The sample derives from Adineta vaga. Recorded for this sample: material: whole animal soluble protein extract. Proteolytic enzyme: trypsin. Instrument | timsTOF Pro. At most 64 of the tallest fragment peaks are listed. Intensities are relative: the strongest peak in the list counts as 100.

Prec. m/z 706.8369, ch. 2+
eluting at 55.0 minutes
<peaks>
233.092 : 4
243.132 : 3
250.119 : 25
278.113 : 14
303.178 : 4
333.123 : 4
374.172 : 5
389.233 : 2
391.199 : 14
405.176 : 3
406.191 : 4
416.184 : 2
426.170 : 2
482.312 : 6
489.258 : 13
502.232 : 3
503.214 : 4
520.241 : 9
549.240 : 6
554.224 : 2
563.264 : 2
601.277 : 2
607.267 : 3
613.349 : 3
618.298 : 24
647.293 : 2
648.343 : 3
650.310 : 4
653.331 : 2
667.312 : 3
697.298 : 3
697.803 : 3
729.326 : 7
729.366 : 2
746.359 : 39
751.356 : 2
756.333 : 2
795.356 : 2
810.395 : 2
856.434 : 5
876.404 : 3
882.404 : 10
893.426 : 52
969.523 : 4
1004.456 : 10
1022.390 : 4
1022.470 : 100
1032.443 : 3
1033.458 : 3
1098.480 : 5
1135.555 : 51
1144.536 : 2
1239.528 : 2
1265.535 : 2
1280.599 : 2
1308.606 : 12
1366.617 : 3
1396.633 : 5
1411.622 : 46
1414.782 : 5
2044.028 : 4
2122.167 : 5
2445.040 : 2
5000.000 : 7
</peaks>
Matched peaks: y2+ +QR at 303.178; y3+ +W at 489.258; y4+ +E at 618.298; y5+ +Q at 746.359; y6+ +F at 893.426; y7+ +E at 1022.470; y8+ +I at 1135.555; b2+ +NY at 278.113; b3+ +I at 391.199; b4+ +E at 520.241; b5+ +F at 667.312; y4-NH3+ at 601.277; y5-NH3+ at 729.326; y6-NH3+ at 876.404; y7-H2O+ at 1004.456; y9-H2O+ at 1280.599; b3-NH3+ at 374.172; b4-H2O+ at 502.232; b4-NH3+ at 503.214; a2+ at 250.119; internal IE at 243.132; internal EFQ at 405.176
Putative peptide: NYIEFQEWQR
Certainty: high
Modified residues: none; Monoisotopic mass: 1411.6521 Da; Matched intensity: 66%; Backbone bonds with an ion: 7 of 9; Neutral mass: 1411.659 Da; Order not shown by the fragments: N1-Y2, Q9-R10